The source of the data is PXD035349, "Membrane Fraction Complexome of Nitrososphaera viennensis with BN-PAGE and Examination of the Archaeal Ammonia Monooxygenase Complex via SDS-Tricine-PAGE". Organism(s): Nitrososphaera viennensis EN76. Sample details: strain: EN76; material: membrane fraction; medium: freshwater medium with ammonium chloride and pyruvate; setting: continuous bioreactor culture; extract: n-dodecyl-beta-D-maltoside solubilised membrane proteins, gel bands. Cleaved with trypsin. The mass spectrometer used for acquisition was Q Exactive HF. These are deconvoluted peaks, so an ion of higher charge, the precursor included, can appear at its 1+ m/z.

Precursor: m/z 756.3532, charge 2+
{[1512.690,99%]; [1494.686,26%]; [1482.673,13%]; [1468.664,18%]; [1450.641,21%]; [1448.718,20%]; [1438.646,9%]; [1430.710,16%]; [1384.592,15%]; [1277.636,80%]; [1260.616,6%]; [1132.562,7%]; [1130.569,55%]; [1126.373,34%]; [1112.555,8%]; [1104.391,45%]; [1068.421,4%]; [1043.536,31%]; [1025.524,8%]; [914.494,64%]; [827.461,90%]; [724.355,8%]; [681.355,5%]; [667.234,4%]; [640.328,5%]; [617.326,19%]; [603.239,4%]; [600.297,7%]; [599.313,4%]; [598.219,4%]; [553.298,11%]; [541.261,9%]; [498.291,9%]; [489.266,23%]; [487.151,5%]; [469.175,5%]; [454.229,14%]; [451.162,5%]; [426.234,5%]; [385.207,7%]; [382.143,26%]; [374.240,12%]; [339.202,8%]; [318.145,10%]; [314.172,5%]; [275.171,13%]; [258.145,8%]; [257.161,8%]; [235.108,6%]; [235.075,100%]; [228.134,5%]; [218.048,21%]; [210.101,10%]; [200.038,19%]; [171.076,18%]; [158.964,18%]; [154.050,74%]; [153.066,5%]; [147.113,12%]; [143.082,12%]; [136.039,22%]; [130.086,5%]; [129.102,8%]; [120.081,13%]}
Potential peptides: {"SM(ox)FSESPLQDVQK": "99%"}
Chemical formula: C64H102N16O24S
Explained intensity: 56%
Bond coverage: 10 of 12
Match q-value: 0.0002
Protein: Archaeal A1A0-type ATP synthase, subunit C (atpC, A0A060HTY0)
Location: 194-206
Taxon: Nitrososphaera viennensis
Measured neutral mass: 1510.692 Da
Order taken from the database: S1-M2, P7-L8
Assignments: imm(F) (120.081), y1-H2O (129.102), y1-NH3 (130.086), y1 (147.113), b2-CH4SO (171.076), int(VQ) (228.134), b2 (235.075), int(FS) (235.108), y2-H2O (257.161), y2-NH3 (258.145), y2 (275.171), b3-CH4SO (318.145), int(PLQ) (339.202), y3 (374.240), b3 (382.143), int(SPLQ) (426.234), b4-H2O (451.162), int(PLQD) (454.229), b4 (469.175), y4 (489.266), int(PLQDV) (553.298), b5 (598.219), y5-H2O (599.313), y5-NH3 (600.297), y5 (617.326), b6-H2O (667.234), int(PLQDVQ) (681.355), prec-CH4SO++ (724.355), y7 (827.461), y8 (914.494), y9-H2O (1025.524), y9 (1043.536), y10-H2O (1112.555), y10 (1130.569), y11-NH3 (1260.616), y11 (1277.636)